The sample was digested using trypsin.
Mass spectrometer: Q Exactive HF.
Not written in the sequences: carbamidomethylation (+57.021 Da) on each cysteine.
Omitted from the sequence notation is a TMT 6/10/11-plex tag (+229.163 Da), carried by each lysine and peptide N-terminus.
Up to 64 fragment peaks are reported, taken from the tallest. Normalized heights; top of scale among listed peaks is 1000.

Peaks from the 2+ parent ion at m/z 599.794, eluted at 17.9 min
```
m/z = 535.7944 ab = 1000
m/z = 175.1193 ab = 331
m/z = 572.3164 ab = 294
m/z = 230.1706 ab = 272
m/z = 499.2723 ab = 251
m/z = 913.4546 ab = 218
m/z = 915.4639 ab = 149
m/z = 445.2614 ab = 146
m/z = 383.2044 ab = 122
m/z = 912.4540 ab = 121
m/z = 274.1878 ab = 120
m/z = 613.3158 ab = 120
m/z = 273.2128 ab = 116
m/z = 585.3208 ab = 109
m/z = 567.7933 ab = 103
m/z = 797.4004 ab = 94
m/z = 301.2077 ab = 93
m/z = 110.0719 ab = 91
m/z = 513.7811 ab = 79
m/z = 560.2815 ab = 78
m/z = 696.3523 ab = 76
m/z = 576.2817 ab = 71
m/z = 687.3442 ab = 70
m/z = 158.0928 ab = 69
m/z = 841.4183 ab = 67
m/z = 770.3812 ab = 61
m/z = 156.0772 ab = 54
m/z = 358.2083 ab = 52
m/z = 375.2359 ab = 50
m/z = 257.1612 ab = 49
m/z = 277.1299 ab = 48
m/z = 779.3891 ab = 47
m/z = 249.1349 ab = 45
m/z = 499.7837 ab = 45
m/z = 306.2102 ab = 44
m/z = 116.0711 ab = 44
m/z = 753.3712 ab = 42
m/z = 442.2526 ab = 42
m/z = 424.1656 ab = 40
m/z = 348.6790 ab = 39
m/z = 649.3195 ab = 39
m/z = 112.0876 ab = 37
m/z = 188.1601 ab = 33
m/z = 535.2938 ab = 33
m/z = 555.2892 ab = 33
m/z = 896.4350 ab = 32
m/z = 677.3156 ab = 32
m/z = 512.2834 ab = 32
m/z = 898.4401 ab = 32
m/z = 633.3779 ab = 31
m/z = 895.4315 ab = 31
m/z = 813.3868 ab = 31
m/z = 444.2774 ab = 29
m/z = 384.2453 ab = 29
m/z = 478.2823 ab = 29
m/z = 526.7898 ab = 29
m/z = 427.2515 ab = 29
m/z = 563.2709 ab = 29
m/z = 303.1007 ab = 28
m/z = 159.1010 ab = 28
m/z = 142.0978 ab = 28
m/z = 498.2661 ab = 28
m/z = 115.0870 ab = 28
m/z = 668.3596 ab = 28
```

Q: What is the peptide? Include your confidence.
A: AM[+15.9949]DNM[+15.9949]TVR
Confidence: 99%

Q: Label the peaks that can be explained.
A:
175.1193 → y1
572.3164 → y5-CH4SO
230.1706 → intact tag
499.2723 → b3-CH4SO
274.1878 → y2
613.3158 → b4-CH4SO
273.2128 → a1
567.7933 → precursor-CH4SO++
301.2077 → b1
687.3442 → y6-CH4SO
158.0928 → y1-NH3
358.2083 → y3-NH3
375.2359 → y3
257.1612 → y2-NH3
649.3195 → a4
112.0876 → imm R-NH3
677.3156 → b4
384.2453 → b2-CH4SO
563.2709 → b3

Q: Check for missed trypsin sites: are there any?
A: Count: 0.

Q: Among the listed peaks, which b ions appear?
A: b1, b3 and b4.

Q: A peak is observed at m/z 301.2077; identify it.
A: The identity of the m/z 301.2077 peak is b1: the first residue (A), charge 1+.

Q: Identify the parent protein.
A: Adrenodoxin, mitochondrial (Fdx1, P46656), residues 163 to 170.